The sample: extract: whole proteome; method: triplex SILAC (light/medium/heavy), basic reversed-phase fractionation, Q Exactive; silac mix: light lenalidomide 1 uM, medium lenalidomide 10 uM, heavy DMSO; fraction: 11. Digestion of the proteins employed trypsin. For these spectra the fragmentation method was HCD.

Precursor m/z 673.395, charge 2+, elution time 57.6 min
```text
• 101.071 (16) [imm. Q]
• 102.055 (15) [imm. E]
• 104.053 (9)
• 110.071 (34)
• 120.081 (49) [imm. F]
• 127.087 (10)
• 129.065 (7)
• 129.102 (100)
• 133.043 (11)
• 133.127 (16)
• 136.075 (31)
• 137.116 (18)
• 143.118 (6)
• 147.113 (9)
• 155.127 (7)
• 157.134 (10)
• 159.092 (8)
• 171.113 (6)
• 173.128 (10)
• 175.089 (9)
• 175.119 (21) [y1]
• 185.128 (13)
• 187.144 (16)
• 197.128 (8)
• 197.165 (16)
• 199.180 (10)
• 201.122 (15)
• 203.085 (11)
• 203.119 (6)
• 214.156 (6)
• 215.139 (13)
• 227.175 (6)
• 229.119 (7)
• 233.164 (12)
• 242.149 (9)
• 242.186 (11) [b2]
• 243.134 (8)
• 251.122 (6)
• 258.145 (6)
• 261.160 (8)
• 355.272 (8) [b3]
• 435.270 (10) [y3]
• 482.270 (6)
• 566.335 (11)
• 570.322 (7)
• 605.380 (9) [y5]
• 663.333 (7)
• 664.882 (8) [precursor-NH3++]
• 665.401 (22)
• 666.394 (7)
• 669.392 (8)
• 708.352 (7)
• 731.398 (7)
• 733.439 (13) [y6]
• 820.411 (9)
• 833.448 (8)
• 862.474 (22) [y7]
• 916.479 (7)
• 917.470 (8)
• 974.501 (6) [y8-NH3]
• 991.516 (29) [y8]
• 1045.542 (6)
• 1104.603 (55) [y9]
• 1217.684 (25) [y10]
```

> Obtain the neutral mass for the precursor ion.
The value is 1344.775 Da, the product of (m/z − 1.00728) and 2.

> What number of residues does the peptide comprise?
The peptide has 11 residues.

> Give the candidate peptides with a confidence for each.
KLLEEQGIFLR, probability 0.99

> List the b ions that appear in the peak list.
b2 and b3.